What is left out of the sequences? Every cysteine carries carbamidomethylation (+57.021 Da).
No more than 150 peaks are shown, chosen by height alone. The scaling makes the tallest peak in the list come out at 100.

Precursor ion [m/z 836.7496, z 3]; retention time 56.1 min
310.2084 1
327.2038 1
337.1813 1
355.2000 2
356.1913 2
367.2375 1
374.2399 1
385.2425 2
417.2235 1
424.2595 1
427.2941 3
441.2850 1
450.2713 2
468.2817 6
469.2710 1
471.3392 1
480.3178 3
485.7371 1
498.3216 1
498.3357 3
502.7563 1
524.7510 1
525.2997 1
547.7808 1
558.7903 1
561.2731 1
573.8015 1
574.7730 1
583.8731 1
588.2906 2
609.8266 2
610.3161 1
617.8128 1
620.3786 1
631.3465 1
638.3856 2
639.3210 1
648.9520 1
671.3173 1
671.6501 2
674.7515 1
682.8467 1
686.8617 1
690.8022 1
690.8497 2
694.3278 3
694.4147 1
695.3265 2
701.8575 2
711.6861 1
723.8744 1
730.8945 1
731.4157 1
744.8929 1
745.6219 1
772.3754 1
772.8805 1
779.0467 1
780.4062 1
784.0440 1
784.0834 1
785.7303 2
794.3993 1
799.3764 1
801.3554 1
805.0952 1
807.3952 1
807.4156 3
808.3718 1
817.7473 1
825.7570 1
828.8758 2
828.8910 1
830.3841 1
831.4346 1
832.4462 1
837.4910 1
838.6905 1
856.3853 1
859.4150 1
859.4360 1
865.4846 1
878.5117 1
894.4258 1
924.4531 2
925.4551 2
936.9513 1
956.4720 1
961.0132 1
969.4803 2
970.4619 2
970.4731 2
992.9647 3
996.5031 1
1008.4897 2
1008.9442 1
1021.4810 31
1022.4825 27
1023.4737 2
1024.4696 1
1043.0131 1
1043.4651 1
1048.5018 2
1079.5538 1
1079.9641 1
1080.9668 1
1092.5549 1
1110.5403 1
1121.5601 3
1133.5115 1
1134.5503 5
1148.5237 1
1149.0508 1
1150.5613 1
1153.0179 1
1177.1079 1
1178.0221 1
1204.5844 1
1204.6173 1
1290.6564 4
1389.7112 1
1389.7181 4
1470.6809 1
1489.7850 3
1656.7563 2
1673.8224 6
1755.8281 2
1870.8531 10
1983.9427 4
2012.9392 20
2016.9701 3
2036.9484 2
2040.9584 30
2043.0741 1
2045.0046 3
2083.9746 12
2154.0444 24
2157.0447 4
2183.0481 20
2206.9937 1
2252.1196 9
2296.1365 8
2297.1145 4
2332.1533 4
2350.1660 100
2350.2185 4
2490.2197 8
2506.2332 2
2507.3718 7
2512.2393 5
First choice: GTPVLGLDVWEHAYYLNYQNR (very high, 99%)
Modified residues: none | Elemental formula: C116H166N30O33 | Theoretical neutral mass: 2507.2234 Da | Matched intensity: 41% | Cleavages seen: 16 of 20 | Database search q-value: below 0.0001 | Neutral mass: 2507.227 Da
Interpreted peaks: {"417.2235": "y3", "694.3278": "y5", "807.4156": "y6", "970.4731": "y7", "485.7371": "y7(2+)", "1204.5844": "y9", "671.3173": "y10(2+)", "1470.6809": "y11", "1656.7563": "y12", "828.8758": "y12(2+)", "1755.8281": "y13", "1870.8531": "y14", "1983.9427": "y15", "2040.9584": "y16", "2154.0444": "y17", "2350.1660": "y19", "817.7473": "y20(3+)", "355.2000": "b4", "468.2817": "b5", "525.2997": "b6", "638.3856": "b7", "1110.5403": "b19(2+)", "2332.1533": "y19-H2O", "450.2713": "b5-H2O", "620.3786": "b7-H2O", "956.4720": "b17-NH3(2+)", "327.2038": "a4", "367.2375": "int PVLG", "480.3178": "int PVLGL", "695.3265": "y5 M+1"}

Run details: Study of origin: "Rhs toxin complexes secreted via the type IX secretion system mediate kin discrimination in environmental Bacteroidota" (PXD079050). The biological source of the sample is Chryseobacterium nematophagum. Experimental condition: material: culture supernatant (secreted proteins); genotype: wild type; time: overnight culture; extract: TCA precipitation. Proteolytic enzyme: trypsin. The spectra were recorded on timsTOF HT.